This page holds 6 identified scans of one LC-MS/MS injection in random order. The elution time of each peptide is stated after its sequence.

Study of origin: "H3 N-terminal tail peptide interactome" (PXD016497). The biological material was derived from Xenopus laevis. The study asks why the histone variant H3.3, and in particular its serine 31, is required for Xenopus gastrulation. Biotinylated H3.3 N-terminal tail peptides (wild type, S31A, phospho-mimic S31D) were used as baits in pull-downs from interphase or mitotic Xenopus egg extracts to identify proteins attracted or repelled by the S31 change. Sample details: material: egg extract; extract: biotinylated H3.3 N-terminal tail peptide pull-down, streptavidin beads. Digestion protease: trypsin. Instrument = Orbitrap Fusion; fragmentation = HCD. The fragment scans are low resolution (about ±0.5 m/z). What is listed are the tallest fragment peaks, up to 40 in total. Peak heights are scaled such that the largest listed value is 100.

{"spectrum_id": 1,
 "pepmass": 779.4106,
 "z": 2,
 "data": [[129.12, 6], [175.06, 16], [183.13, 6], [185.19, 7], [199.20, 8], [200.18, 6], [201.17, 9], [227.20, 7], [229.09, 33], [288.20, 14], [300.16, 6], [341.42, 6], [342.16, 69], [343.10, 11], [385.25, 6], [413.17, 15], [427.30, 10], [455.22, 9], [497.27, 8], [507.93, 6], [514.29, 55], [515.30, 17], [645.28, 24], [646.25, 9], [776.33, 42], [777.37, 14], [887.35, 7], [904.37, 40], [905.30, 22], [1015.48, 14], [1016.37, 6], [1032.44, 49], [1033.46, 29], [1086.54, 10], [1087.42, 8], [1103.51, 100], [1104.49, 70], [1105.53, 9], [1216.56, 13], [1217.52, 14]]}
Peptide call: LDLIAQQMMPEIR
Confidence: 99%
What each peak is:
1103.51 → y9
1104.49 → y9 13C
342.16 → b3
514.29 → y4
1032.44 → y8
776.33 → y6
904.37 → y7
229.09 → b2
1033.46 → y8 13C
645.28 → y5
905.30 → y7 13C
515.30 → y4 13C
175.06 → y1
288.20 → y2
1015.48 → y8-NH3
777.37 → y6 13C
1216.56 → y10
427.30 → a4
1086.54 → y9-NH3
201.17 → a2
455.22 → b4
646.25 → y5 13C
1087.42 → y9-NH3 13C
497.27 → y4-NH3
887.35 → y7-NH3
507.93 → y8-H2O^2
1016.37 → y8-NH3 13C
Recorded at 82.8 min

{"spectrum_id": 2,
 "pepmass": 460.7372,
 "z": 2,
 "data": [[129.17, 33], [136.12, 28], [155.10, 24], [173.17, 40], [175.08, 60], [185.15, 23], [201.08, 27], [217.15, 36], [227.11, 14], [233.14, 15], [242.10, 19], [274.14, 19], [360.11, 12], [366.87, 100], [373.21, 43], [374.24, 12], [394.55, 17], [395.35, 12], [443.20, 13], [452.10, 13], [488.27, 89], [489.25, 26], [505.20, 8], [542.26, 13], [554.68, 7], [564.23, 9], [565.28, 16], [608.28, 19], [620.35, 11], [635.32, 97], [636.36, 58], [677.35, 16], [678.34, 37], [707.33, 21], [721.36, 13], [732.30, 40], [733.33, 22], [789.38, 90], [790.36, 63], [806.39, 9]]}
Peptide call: MGPFDVVR
Confidence: 99%
What each peak is:
366.87 → y6^2
635.32 → y5
789.38 → y7
488.27 → y4
175.08 → y1
373.21 → y3
732.30 → y6
489.25 → y4 13C
733.33 → y6 13C
274.14 → y2
374.24 → y3 13C
Recorded at 52.8 min

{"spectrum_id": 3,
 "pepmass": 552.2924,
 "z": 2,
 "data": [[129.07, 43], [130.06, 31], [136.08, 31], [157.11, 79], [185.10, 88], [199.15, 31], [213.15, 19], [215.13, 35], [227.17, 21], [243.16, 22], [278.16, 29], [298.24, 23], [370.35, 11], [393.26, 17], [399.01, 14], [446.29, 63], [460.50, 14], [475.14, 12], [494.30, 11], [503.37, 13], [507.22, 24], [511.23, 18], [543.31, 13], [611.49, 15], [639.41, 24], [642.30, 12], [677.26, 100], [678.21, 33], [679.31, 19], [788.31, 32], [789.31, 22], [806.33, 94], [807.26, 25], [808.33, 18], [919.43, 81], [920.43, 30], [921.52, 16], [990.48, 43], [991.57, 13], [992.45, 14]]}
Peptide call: LAIEGLNDMK
Confidence: 99%
What each peak is:
677.26 → y6
806.33 → y7
185.10 → b2
919.43 → y8
157.11 → a2
990.48 → y9
129.07 → y1-H2O
678.21 → y6 13C
920.43 → y8 13C
278.16 → y2
807.26 → y7 13C
507.22 → y4
298.24 → b3
393.26 → y3
460.50 → y8^2
543.31 → precursor-H2O^2
991.57 → y9 13C
Recorded at 48.8 min

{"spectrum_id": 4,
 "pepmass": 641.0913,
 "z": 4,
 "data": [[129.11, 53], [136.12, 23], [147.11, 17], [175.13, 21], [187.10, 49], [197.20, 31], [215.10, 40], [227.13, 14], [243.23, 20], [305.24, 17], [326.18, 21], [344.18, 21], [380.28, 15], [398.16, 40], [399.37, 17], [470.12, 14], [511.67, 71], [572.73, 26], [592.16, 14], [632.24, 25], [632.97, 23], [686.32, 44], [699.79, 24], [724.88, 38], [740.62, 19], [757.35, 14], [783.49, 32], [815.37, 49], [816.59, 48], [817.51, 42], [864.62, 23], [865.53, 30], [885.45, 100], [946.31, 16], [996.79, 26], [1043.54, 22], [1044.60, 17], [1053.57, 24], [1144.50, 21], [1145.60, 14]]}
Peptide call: LTELLTYKDSPGVTDLEASRPQK
Confidence: 99%
What each peak is:
129.11 → y1-H2O
815.37 → y7
187.10 → a2
686.32 → y6
215.10 → b2
996.79 → y18^2
572.73 → y10^2
699.79 → y13^2
136.12 → Imm-Y
864.62 → y16^2
1043.54 → y9
1144.50 → y10
344.18 → b3
326.18 → b3-H2O
147.11 → y1
1044.60 → y9 13C
946.31 → y17^2
1145.60 → y10 13C
Recorded at 50.3 min

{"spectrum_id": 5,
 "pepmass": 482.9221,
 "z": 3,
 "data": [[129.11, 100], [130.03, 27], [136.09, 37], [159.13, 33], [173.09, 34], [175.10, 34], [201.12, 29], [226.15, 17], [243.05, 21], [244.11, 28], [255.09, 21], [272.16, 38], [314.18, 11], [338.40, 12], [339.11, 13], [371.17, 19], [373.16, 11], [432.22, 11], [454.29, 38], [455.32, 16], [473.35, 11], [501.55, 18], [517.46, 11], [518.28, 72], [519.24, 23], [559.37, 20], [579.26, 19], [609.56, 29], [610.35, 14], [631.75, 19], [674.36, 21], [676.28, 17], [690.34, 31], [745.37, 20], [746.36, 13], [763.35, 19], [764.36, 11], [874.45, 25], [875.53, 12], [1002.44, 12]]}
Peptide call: NQAMKEAGVFVPR
Confidence: 99%
What each peak is:
518.28 → y4
272.16 → y2
175.10 → y1
874.45 → y8
519.24 → y4 13C
674.36 → y6
243.05 → b2
255.09 → y2-NH3
745.37 → y7
371.17 → y3
579.26 → b11-H2O^2
226.15 → b2-NH3
1002.44 → y9
875.53 → y8 13C
314.18 → b3
373.16 → y7^2
Recorded at 28.1 min

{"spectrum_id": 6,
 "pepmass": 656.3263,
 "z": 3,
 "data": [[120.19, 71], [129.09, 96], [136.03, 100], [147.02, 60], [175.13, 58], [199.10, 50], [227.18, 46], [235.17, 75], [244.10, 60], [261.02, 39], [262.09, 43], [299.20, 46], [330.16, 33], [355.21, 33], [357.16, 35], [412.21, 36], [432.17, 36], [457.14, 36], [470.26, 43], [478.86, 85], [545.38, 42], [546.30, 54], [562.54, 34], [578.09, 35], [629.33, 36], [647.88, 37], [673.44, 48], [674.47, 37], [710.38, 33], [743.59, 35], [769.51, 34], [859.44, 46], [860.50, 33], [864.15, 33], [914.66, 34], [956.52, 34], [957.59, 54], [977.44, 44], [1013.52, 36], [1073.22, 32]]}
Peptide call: SSNQEFNFGPWQLTAIK
Confidence: 99%
What each peak is:
129.09 → y1-H2O
478.86 → y8^2
120.19 → Imm-F
147.02 → y1 or a2
175.13 → b2
546.30 → b5
673.44 → y6
859.44 → y7
545.38 → y5
261.02 → a3
647.88 → b11^2
1013.52 → y9
432.17 → y4
956.52 → y8
860.50 → y7 13C
Recorded at 90.3 min